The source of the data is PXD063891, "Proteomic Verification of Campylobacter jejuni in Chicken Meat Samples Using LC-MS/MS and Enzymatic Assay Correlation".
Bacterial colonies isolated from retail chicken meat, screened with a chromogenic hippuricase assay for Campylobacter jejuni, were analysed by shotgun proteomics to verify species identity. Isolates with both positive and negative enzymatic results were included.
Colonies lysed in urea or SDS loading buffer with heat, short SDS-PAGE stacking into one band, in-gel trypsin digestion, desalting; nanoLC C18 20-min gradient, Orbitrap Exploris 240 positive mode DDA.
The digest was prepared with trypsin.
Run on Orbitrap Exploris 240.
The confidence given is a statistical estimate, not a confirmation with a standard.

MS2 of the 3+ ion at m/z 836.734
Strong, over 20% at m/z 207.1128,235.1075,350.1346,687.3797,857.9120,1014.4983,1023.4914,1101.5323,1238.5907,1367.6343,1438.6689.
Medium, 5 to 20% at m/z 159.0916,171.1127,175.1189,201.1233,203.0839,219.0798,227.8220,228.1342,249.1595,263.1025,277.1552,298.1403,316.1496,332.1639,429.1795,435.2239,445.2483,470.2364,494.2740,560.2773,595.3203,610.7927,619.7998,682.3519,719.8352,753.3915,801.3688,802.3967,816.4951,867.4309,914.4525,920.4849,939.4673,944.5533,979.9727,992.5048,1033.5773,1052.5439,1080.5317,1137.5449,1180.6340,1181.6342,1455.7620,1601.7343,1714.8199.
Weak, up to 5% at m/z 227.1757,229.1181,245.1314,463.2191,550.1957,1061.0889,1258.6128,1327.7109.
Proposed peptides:
  SFDISMILYAEHSFNASTFTAR 99%
Bonds covered: 18 of 21
Annotated peaks: y1 175.12 | y4 494.27 | y5 595.32 | y6 682.35 | y7 753.39 | y8 867.43 | y9 1014.50 | y10 1101.53 | y11 1238.59 | y11++ 619.80 | y12 1367.63 | y13 1438.67 | y13++ 719.84 | y14 1601.73 | y14++ 801.37 | y15 1714.82 | y15++ 857.91 | y16++ 914.45 | y17++ 979.97 | y18++ 1023.49 | y20++ 1137.54 | b2 235.11 | b3 350.13 | b4 463.22 | y11-H2O++ 610.79 | a2 207.11 | a4 435.22 | internal IS 201.12 | internal SM 219.08 | internal IL 227.18 | internal DI 229.12 | internal MI 245.13 | internal LY-CO 249.16 | internal FD 263.10 | internal LY 277.16 | internal DIS-H2O 298.14 | internal DIS 316.15 | internal ISM 332.16 | internal ISMI 445.25